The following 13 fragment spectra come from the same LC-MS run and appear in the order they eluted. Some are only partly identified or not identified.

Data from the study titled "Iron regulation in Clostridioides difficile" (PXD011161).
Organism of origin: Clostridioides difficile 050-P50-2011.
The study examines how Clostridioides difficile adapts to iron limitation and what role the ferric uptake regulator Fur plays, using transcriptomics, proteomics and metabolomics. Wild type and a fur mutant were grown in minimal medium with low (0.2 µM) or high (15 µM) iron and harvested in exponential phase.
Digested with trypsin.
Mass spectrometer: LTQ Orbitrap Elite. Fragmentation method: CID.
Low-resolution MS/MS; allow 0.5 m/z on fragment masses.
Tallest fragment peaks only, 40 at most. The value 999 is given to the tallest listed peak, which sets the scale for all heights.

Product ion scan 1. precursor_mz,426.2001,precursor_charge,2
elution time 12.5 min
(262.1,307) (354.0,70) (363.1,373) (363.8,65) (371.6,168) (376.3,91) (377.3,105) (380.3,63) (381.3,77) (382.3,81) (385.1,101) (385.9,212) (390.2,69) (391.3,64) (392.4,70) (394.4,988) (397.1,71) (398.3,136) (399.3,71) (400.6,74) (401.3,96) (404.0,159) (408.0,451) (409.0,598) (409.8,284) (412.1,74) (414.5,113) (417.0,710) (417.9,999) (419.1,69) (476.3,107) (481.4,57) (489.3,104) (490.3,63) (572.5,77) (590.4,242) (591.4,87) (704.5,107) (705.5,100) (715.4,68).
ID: M(+15.99)NNLTDK (confidence 99%)
Formula: C33H58N10O14S; Precursor error: +0.2 ppm
Matched peaks:
m/z 476.3: y4
m/z 704.5: y6
m/z 376.3: b3
m/z 489.3: b4
m/z 262.1: b2 or y2
m/z 590.4: y5 or b5
m/z 417.0: p-H2O^2

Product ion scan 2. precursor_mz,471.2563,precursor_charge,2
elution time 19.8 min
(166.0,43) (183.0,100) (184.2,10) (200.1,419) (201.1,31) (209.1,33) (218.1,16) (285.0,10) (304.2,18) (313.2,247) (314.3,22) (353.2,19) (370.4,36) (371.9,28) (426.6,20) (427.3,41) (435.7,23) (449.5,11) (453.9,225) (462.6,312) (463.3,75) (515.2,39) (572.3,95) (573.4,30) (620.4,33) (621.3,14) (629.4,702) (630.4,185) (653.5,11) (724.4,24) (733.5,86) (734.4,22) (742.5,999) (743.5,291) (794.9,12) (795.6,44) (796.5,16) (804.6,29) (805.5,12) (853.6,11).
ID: HAIGITSDK (confidence 90%)
Formula: C40H68N12O14; Precursor error: +0.3 ppm
Matched peaks:
m/z 620.4: y6
m/z 733.5: y7
m/z 804.6: y8
m/z 209.1: b2
m/z 795.6: b8
m/z 304.2: b3-H2O
m/z 462.6: p-H2O^2
m/z 621.3: y6 iso1
m/z 734.4: y7 iso1
m/z 796.5: b8 iso1
m/z 805.5: y8 iso1

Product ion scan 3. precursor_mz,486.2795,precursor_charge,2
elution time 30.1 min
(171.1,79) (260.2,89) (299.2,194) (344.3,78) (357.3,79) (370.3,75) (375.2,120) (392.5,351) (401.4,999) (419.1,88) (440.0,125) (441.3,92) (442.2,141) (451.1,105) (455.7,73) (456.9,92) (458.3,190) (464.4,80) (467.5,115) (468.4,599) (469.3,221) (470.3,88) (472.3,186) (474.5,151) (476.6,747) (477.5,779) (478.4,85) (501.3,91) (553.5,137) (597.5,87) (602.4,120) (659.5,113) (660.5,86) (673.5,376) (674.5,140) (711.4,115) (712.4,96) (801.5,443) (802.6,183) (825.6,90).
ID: AVQAQVDLK (confidence 99%)
Formula: C42H74N12O14; Precursor error: -0.3 ppm
Matched peaks:
m/z 260.2: y2
m/z 375.2: y3
m/z 602.4: y5
m/z 673.5: y6
m/z 801.5: y7
m/z 401.4: y7^2
m/z 451.1: y8^2
m/z 171.1: b2
m/z 299.2: b3
m/z 370.3: b4
m/z 597.5: b6
m/z 825.6: b8
m/z 357.3: y3-H2O
m/z 477.5: p-H2O^2
m/z 674.5: y6 iso1
m/z 802.6: y7 iso1

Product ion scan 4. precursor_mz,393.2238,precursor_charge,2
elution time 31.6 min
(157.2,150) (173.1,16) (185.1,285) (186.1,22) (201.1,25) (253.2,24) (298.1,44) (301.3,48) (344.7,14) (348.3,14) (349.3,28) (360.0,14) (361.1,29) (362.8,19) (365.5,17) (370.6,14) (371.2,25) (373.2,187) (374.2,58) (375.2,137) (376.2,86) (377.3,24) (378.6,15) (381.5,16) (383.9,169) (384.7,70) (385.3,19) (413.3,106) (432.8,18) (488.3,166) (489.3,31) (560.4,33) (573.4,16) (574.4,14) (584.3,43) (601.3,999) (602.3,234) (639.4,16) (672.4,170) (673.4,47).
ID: LAIDPEK (confidence 99%)
Formula: C35H60N8O12; Precursor error: -0.0 ppm
Matched peaks:
m/z 373.2: y3
m/z 488.3: y4
m/z 601.3: y5
m/z 301.3: y5^2
m/z 672.4: y6
m/z 185.1: b2
m/z 298.1: b3
m/z 413.3: b4
m/z 584.3: y5-NH3
m/z 157.2: a2
m/z 374.2: y3 iso1
m/z 489.3: y4 iso1
m/z 602.3: y5 iso1
m/z 673.4: y6 iso1

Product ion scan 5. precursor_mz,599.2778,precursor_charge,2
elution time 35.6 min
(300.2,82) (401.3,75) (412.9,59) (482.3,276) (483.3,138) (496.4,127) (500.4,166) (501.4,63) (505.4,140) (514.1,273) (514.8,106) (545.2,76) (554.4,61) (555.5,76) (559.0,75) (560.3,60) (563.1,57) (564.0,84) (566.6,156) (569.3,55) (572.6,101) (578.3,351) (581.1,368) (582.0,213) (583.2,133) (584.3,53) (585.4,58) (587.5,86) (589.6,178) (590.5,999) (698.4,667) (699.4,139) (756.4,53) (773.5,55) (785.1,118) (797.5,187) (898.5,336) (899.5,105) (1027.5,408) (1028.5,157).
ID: IADEMSGIM(+15.99)SK (confidence 50%); IADEM(+15.99)SGIMSK (confidence 10%)
Positional isomers that this scan does not fully resolve.
Matched peaks (best match):
m/z 898.5: y8
m/z 300.2: b3
m/z 401.3: a4
m/z 590.5: p-H2O^2
m/z 899.5: y8 iso1

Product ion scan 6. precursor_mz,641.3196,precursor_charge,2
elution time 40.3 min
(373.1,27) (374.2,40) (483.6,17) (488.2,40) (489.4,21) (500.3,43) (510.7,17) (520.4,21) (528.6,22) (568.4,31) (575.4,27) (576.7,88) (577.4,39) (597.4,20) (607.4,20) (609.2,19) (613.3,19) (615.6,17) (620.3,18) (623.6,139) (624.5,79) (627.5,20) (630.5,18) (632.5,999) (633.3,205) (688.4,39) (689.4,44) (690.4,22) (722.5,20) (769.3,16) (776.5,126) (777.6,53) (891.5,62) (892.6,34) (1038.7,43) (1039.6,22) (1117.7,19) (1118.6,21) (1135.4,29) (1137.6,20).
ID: ENFDSLSDKVK (confidence 99%)
Formula: C55H88N14O21; Precursor error: -0.2 ppm
Matched peaks:
m/z 776.5: y7
m/z 1038.7: y9
m/z 1135.4: b10
m/z 373.1: b3-H2O
m/z 488.2: b4-H2O
m/z 575.4: b5-H2O
m/z 688.4: b6-H2O
m/z 1118.6: b10-NH3
m/z 576.7: y10^2 or y5
m/z 632.5: p-H2O^2
m/z 777.6: y7 iso1
m/z 1039.6: y9 iso1

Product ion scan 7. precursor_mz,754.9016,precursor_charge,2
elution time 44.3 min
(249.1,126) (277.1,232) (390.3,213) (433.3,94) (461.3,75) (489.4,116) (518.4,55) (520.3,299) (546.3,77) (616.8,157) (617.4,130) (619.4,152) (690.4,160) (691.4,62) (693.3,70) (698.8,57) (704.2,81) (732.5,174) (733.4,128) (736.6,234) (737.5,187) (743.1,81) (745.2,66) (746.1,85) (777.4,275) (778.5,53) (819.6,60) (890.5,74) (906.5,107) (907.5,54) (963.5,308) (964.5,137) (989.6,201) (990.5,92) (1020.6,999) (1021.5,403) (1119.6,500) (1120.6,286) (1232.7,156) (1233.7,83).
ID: IYIVGGESAVSNTAK (confidence 99%)
Formula: C66H109N17O23; Precursor error: +0.3 ppm
Matched peaks:
m/z 433.3: y4
m/z 520.3: y5
m/z 619.4: y6
m/z 690.4: y7
m/z 777.4: y8
m/z 906.5: y9
m/z 963.5: y10
m/z 1020.6: y11
m/z 1119.6: y12
m/z 1232.7: y13
m/z 616.8: y13^2
m/z 277.1: b2
m/z 390.3: b3
m/z 489.4: b4
m/z 546.3: b5
m/z 732.5: b7
m/z 819.6: b8
m/z 890.5: b9
m/z 989.6: b10
m/z 249.1: a2
m/z 461.3: a4
m/z 518.4: a5
m/z 746.1: p-H2O^2
m/z 691.4: y7 iso1
m/z 778.5: y8 iso1
m/z 907.5: y9 iso1
m/z 964.5: y10 iso1
m/z 990.5: b10 iso1
m/z 1021.5: y11 iso1
m/z 1120.6: y12 iso1
m/z 1233.7: y13 iso1

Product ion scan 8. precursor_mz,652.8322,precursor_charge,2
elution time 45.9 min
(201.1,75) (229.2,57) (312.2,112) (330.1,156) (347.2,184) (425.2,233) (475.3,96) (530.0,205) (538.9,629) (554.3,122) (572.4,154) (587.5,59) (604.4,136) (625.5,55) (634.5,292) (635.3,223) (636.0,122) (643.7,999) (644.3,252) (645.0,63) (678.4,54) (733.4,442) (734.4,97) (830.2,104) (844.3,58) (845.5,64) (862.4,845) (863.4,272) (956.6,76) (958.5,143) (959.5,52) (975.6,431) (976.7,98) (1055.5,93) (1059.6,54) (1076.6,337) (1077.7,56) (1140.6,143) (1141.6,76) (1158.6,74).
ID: DLTLEEEQSIK (confidence 99%)
Formula: C55H93N13O23; Precursor error: -0.7 ppm
Matched peaks:
m/z 347.2: y3
m/z 475.3: y4
m/z 604.4: y5
m/z 733.4: y6
m/z 862.4: y7
m/z 975.6: y8
m/z 1076.6: y9
m/z 538.9: y9^2
m/z 229.2: b2
m/z 330.1: b3
m/z 572.4: b5
m/z 830.2: b7
m/z 958.5: b8
m/z 1158.6: b10
m/z 844.3: y7-H2O
m/z 845.5: y7-NH3
m/z 1059.6: y9-NH3
m/z 530.0: y9-H2O^2
m/z 312.2: b3-H2O
m/z 425.2: b4-H2O
m/z 554.3: b5-H2O
m/z 1140.6: b10-H2O
m/z 201.1: a2
m/z 643.7: p-H2O^2
m/z 734.4: y6 iso1
m/z 863.4: y7 iso1
m/z 959.5: b8 iso1
m/z 976.7: y8 iso1
m/z 1077.7: y9 iso1

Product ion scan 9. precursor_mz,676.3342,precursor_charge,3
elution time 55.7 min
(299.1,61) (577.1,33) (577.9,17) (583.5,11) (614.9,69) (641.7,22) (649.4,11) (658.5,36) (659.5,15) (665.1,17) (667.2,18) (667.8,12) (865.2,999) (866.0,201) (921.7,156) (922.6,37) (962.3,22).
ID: NALPSEFGGEGSQAYFKPK (confidence 60%)
Matched peaks:
m/z 865.2: y16^2
m/z 577.1: y16^3
m/z 921.7: y17^2
m/z 614.9: y17^3
m/z 299.1: b3

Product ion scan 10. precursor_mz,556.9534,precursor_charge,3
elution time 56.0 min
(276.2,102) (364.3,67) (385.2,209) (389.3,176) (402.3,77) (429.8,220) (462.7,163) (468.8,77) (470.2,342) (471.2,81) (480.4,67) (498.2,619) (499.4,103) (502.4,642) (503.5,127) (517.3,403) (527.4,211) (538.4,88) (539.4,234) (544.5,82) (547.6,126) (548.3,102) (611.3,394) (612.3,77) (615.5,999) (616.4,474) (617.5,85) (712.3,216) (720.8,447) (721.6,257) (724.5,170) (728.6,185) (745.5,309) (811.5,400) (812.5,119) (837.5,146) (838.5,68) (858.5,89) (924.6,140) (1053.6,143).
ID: LPEENEVIEVDNIR (confidence 99%)
Formula: C71H117N19O27; Precursor error: +1.0 ppm
Matched peaks:
m/z 402.3: y3
m/z 517.3: y4
m/z 616.4: y5
m/z 745.5: y6
m/z 858.5: y7
m/z 429.8: y7^2
m/z 712.3: b6
m/z 811.5: b7
m/z 924.6: b8
m/z 462.7: b8^2
m/z 1053.6: b9
m/z 527.4: b9^2
m/z 364.3: y6-H2O^2
m/z 617.5: y5 iso1
m/z 812.5: b7 iso1

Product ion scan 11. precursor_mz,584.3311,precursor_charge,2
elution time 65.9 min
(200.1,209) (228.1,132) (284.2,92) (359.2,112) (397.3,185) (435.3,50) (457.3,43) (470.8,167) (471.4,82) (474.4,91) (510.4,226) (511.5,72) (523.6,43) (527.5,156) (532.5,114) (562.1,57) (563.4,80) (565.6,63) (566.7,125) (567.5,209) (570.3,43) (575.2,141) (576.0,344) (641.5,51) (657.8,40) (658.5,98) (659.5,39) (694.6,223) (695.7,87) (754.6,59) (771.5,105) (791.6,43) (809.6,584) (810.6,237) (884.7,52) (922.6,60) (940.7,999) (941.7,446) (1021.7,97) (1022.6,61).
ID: NLMDLAIIHK (confidence 99%)
Formula: C52H90N14O14S; Precursor error: -0.4 ppm
Matched peaks:
m/z 284.2: y2
m/z 397.3: y3
m/z 510.4: y4
m/z 694.6: y6
m/z 809.6: y7
m/z 940.7: y8
m/z 470.8: y8^2
m/z 527.5: y9^2
m/z 228.1: b2
m/z 359.2: b3
m/z 474.4: b4
m/z 658.5: b6
m/z 771.5: b7
m/z 884.7: b8
m/z 1021.7: b9
m/z 791.6: y7-H2O
m/z 922.6: y8-H2O
m/z 457.3: b4-NH3
m/z 570.3: b5-NH3
m/z 641.5: b6-NH3
m/z 754.6: b7-NH3
m/z 200.1: a2
m/z 511.5: y4 iso1
m/z 659.5: b6 iso1
m/z 695.7: y6 iso1
m/z 810.6: y7 iso1
m/z 941.7: y8 iso1
m/z 1022.6: b9 iso1

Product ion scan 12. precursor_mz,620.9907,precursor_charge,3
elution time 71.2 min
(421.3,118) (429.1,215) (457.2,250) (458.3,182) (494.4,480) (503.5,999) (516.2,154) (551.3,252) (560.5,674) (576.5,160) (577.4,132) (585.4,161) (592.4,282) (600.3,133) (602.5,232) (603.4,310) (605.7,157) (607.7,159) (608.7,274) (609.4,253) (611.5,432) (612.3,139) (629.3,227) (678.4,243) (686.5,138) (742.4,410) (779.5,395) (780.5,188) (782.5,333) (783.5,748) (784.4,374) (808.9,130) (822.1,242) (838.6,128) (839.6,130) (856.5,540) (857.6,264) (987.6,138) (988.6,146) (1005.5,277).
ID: ISAEDIINPETGEVFVK (confidence 90%)
Formula: C83H133N19O29; Precursor error: -0.7 ppm
Matched peaks:
m/z 678.4: y6
m/z 779.5: y7
m/z 1005.5: y9
m/z 503.5: y9^2
m/z 560.5: y10^2
m/z 516.2: b5
m/z 629.3: b6
m/z 742.4: b7
m/z 856.5: b8
m/z 592.4: b11^2
m/z 808.9: b15^2
m/z 603.4: y5-H2O
m/z 780.5: y7 iso1
m/z 857.6: b8 iso1

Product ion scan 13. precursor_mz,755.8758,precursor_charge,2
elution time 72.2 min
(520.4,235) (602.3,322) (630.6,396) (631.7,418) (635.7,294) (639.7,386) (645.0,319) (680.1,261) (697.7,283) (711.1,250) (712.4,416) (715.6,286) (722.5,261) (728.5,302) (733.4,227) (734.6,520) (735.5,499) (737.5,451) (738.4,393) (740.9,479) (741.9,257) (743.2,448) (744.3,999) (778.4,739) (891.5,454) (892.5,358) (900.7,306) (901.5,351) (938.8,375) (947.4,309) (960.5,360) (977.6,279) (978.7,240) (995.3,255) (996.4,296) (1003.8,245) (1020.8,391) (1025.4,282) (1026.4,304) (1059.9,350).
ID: (-17.03)-QM(+15.99)LTFLGQM(+15.99)ITGR (confidence 60%)
Matched peaks:
m/z 778.4: y7
m/z 891.5: y8
m/z 733.4: b6
m/z 602.3: b5-H2O